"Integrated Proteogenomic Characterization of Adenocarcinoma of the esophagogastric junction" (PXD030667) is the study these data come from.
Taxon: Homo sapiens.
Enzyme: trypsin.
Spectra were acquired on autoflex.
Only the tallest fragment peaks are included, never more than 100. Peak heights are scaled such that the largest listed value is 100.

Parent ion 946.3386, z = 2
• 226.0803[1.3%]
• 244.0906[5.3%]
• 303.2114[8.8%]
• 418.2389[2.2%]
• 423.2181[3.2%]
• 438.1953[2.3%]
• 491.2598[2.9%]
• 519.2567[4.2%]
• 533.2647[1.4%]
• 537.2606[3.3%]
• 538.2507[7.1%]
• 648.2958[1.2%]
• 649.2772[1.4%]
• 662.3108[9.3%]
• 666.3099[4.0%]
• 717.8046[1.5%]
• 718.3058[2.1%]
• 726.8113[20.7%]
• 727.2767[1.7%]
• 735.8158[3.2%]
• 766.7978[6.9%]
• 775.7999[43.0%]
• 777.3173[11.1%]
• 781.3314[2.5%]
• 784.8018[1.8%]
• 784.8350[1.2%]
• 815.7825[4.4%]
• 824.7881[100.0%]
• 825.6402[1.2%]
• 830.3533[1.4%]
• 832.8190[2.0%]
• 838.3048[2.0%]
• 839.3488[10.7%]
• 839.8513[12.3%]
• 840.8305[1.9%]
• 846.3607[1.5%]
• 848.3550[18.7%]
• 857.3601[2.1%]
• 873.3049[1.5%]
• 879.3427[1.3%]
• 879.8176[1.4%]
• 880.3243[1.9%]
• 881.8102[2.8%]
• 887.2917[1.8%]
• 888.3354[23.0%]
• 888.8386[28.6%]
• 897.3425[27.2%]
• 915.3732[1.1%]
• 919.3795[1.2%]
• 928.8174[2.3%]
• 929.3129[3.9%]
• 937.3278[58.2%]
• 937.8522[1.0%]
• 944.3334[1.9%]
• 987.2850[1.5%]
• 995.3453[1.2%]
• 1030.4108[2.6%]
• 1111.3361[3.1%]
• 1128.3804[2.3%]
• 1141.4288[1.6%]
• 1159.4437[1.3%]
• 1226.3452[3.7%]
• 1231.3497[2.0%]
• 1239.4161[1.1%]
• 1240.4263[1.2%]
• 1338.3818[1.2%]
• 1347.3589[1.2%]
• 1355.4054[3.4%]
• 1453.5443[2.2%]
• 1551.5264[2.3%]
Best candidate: ENPPVEDS[Phospho]S[Phospho]DEDDKR
Probability correct: 99%
Modified residues: phosphorylation on S8 and phosphorylation on S9; Elemental formula: C68H108N20O39P2; Theoretical neutral mass: 1890.6558 Da; Share of listed intensity explained: 63%; Bonds covered: 12 of 14; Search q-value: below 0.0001; From protein: Dolichyl-diphosphooligosaccharide--protein glycosyltransferase subunit STT3B (STT3B, Q8TCJ2); Position in protein: 491-505; Neutral mass: 1890.663 Da; Residues whose order the peaks leave open: S9-D10, K14-R15
Fragment assignments: 226.08 b2-H2O | 244.09 b2 | 303.21 y2 | 418.24 y3 | 438.20 b4 | 519.26 b5-H2O | 533.26 y4 | 537.26 b5 | 538.25 int PPVED | 648.30 b6-H2O | 649.28 b6-NH3 | 662.31 y5 | 666.31 b6 | 727.28 y12-H3PO4 2+ | 775.80 y13-H3PO4 2+ | 781.33 b7 | 815.78 y13-H2O 2+ | 824.79 y13 2+ | 832.82 y14-H3PO4 2+ | 846.36 y7-H3PO4 | 873.30 y14-NH3 2+ | 881.81 y14 2+ | 897.34 prec-H3PO4 2+ | 937.33 prec-H2O 2+ | 944.33 y7 | 1111.34 y8 | 1128.38 y9-H3PO4 | 1226.35 y9 | 1338.38 y10-NH3 | 1355.41 y10 | 1453.54 y12-H3PO4 | 1551.53 y12